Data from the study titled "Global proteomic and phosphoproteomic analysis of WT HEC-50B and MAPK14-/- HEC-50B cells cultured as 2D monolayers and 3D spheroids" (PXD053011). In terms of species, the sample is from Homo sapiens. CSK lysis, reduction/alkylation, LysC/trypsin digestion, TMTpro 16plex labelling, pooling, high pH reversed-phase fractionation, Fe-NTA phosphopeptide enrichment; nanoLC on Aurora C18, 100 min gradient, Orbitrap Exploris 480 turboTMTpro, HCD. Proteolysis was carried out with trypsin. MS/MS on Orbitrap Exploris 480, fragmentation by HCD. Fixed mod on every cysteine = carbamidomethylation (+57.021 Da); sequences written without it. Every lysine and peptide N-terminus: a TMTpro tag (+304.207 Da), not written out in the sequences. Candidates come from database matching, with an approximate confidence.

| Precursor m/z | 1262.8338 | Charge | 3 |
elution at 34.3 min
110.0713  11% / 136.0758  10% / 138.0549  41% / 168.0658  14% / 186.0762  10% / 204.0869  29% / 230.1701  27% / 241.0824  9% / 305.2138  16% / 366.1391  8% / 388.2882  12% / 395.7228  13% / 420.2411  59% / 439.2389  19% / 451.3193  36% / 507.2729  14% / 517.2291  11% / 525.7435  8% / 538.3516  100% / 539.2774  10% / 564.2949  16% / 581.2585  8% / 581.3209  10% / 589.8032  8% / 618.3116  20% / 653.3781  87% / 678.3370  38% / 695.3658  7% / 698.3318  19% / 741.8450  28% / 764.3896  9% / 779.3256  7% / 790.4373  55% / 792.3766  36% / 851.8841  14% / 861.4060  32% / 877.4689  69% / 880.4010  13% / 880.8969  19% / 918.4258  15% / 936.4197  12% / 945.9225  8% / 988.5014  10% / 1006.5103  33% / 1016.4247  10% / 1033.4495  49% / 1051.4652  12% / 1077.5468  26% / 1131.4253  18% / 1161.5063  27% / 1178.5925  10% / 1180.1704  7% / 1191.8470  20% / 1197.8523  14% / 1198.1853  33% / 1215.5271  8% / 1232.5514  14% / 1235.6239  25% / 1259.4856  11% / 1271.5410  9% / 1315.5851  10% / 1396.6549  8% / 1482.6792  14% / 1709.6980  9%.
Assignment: DSGNNS(+79.97)GDQAT(+79.97)EEEEGGYSCGTAESHDSK
Certainty: fairly confident, 95%
Could also be: none in contention
Chemical formula: C131[13C]14H224N38[15N]4O70P2S; Calculated mass: 3785.4806 Da; Mass error: -0.3 ppm; Intensity explained: 74%; Cleavages seen: 20 of 28; Neutral mass: 3785.480 Da; Order not fixed by the main ion series: S6-D8, A10-E15, G17-Y18
Matched peaks:
451.3193	y1
538.3516	y2
653.3781	y3
790.4373	y4
395.7228	y4^2
877.4689	y5
439.2389	y5^2
1006.5103	y6
1077.5468	y7
539.2774	y7^2
1178.5925	y8
589.8032	y8^2
1235.6239	y9
618.3116	y9^2
698.3318	y10^2
1482.6792	y11
741.8450	y11^2
851.8841	y13^2
880.4010	y14^2
420.2411	b1
507.2729	b2
564.2949	b3
678.3370	b4
792.3766	b5
1131.4253	b8
1259.4856	b9
988.5014	y6-H2O
1215.5271	y20-H3PO4^2
861.4060	b6-H3PO4
918.4258	b7-H3PO4
1033.4495	b8-H3PO4
1161.5063	b9-H3PO4
1232.5514	b10-H3PO4
764.3896	a5
110.0713	Imm-H
136.0758	Imm-Y
305.2138	tag ion
880.8969	y14^2 13C